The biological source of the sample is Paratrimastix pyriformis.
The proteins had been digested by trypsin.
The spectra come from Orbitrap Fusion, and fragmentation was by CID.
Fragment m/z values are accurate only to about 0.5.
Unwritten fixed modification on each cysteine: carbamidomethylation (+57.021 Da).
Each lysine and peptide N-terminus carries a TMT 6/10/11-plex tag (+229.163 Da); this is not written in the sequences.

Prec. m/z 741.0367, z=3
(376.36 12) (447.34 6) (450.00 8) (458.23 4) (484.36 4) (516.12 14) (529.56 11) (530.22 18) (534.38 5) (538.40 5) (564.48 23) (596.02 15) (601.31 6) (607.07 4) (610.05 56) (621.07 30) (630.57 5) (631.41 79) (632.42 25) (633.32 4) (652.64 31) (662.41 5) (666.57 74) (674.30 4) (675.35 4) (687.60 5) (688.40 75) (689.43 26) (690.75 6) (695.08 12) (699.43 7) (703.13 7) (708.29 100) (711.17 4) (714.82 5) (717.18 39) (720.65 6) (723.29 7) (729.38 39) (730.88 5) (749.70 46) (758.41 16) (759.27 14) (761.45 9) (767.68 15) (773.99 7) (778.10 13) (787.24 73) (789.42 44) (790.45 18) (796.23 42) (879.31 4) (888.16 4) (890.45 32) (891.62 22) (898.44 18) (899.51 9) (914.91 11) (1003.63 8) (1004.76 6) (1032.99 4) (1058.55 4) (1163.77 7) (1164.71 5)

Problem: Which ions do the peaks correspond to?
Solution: 376.36 y1 +K; 447.34 y2 +A; 534.38 y3 +S; 631.41 y4 +P; 688.40 y5 +G; 789.42 y6 +T; 890.45 y7 +T; 1003.63 y8 +L; 662.41 y10 2+ +CC; 730.88 y11 2+ +H; 674.30 b4; 761.45 b5 +S; 898.44 b6 +H; 450.00 b6 2+; 1058.55 b7 +C; 530.22 b7 2+; 610.05 b8 2+ +C; 666.57 b9 2+ +L; 717.18 b10 2+ +T; 767.68 b11 2+ +T; 796.23 b12 2+ +G; 758.41 b11-H2O 2+; 632.42 y4 iso1; 689.43 y5 iso1; 790.45 y6 iso1; 891.62 y7 iso1; 899.51 b6 iso1; 1004.76 y8 iso1

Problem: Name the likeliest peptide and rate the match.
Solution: GICNSHCCLTTGPSAK [99%]

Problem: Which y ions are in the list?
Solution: y1, y2, y3, y4, y5, y6, y7, y8, y10 and y11.

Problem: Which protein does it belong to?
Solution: Autophagy-related protein 27 (PAPYR_4446, A0ABQ8UKF0), residues 55 to 70.